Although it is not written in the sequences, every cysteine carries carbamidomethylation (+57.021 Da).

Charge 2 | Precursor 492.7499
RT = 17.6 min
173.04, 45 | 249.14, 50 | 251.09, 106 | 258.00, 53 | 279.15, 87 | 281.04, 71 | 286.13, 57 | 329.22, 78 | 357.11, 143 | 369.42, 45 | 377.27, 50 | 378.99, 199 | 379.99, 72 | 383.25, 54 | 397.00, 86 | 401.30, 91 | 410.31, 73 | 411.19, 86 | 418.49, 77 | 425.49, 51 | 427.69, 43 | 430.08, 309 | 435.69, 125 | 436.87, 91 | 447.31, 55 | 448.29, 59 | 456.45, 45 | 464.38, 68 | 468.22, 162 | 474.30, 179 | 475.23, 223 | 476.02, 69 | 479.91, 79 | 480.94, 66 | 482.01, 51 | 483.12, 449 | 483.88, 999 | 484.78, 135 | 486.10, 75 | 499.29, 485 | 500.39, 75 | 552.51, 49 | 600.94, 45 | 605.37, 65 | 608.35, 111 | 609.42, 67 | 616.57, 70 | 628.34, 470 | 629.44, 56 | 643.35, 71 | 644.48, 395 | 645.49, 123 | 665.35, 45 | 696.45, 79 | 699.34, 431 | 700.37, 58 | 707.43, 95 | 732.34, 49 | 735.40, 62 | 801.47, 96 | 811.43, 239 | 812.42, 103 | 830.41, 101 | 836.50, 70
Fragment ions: y4 = 499.29; y5 +E = 628.34; y6 +A = 699.34; y7 +M = 830.41; b3 +GPM = 286.13; b4 +A = 357.11; b5 +E = 486.10; b7 +PI = 696.45; b5-H2O = 468.22; prec-H2O²⁺ = 483.88; y4 M+1 = 500.39; y5 M+1 = 629.44; y6 M+1 = 700.37
Sequences that fit:
- GPMAEPINR [0.99]
Precursor error: -0.6 ppm | Share of listed intensity explained: 38% | Bond coverage: 5 of 8 | Protein: Catabolite control protein A (ccpA, P25144) | Position in protein: 186-194 | Taxon: Bacillus subtilis | Precursor neutral mass: 983.485 Da | Peptide ends: one end was not made by the enzyme | Stretches of unproven order: G1-P2, P6-I7, N8-R9

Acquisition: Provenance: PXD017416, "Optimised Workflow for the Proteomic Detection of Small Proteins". Organism: Bacillus subtilis subsp. subtilis str. 168. Sample details: strain: 168 trp+; material: cells (intracellular proteins); extract: Arg-C digest; method: LTQ Orbitrap Elite, CID. For these spectra the fragmentation method was CID. MS2 resolution: low (0.5 m/z tolerance).